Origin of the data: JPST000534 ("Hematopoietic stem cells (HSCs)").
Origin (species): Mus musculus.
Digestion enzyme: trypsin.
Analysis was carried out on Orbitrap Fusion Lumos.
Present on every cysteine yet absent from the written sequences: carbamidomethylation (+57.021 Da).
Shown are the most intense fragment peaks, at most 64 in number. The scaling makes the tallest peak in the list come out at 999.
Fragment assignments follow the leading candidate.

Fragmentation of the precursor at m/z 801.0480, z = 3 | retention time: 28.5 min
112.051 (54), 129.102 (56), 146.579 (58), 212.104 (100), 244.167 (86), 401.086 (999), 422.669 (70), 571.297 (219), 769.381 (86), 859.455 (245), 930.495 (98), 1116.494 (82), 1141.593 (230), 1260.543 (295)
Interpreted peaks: y1-H2O (129.10) | int. PN (212.10) | y2 (244.17) | y11²⁺ (571.30) | y8 (859.46) | y9 (930.50) | b10 (1116.49) | y11 (1141.59) | b12 (1260.54)
Candidate: ANRTEENVSDGSPNAGTVEQTPK
How sure: tentative